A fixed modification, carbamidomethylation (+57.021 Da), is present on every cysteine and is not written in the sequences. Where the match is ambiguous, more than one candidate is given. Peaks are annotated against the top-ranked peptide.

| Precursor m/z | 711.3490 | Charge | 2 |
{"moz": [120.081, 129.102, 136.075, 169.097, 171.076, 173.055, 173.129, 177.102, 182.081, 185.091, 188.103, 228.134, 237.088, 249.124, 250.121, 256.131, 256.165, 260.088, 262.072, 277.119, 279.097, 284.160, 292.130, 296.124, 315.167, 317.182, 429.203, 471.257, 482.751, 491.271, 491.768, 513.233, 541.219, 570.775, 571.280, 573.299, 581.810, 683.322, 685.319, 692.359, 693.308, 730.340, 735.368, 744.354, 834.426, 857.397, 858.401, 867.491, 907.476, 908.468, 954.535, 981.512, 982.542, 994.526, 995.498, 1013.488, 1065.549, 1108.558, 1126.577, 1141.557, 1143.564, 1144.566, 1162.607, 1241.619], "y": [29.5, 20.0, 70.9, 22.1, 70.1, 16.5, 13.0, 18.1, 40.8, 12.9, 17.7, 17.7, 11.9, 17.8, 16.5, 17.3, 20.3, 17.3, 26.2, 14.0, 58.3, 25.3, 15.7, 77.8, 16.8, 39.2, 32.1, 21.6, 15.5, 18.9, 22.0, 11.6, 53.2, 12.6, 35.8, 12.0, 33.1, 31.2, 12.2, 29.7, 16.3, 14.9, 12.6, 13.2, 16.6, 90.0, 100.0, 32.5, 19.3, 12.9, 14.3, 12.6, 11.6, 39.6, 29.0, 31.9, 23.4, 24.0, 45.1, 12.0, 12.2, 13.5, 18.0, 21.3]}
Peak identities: 182.081: y1 | 296.124: y2 | 692.359: y6 | 907.476: y8 | 994.526: y9 | 1065.549: y10 | 1162.607: y11 | 581.810: y11^2 | 173.055: b2 | 260.088: b3 | 730.340: b8 | 1013.488: b11 | 1126.577: b12 | 279.097: y2-17 | 573.299: y11-17^2 | 1108.558: b12-18 | 256.131: int SPA | 284.160: int PVS | 315.167: int SIN | 471.257: int PASSK | 136.075: immonium Y
Proposed peptide: GDSPASSKPVSINY (99%)
Modifications: none | Theoretical neutral mass: 1420.6834 Da | Precursor error: +0.0 ppm | Protein's organism: Rattus norvegicus | Observed mass: 1420.683 Da | Cleavage: one end was not made by the enzyme

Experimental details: Source organism: Rattus norvegicus. Conditions of this sample: material: decellularized polycaprolactone fiber reinforced biotube. For digestion, trypsin was used. Mass spectrometer: Orbitrap Fusion. Fragmentation method: HCD.